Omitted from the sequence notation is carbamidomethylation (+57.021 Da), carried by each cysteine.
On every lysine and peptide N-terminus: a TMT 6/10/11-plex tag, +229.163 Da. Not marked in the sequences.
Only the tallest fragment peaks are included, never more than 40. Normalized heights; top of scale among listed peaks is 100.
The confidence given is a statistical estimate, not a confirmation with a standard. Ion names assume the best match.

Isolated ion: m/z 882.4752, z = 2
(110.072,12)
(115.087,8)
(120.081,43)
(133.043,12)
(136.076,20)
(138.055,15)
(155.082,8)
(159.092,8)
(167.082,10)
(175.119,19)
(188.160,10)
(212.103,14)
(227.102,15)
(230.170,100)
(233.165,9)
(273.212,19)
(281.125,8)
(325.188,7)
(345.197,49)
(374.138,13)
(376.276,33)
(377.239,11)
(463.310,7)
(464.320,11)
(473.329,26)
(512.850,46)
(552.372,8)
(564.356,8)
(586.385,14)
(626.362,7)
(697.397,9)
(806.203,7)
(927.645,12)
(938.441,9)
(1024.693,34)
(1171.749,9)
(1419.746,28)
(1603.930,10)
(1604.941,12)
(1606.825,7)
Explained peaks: 175.119 (y1 +R), 1419.746 (y12), 345.197 (b1 +D), 938.441 (b6), 325.188 (internal PNI), 120.081 (imm F), 230.170 (whole tag)
Best match: DPMFSMITPNILR
Confidence in the match: 0.50
Other possibilities: something unlisted (confidence 0.50)

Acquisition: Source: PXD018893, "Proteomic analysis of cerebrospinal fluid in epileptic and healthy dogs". Species of origin: Canis lupus familiaris. Recorded for this sample: material: cerebrospinal fluid. Protein cleavage by trypsin. Measurements were performed with Q Exactive Plus as the instrument.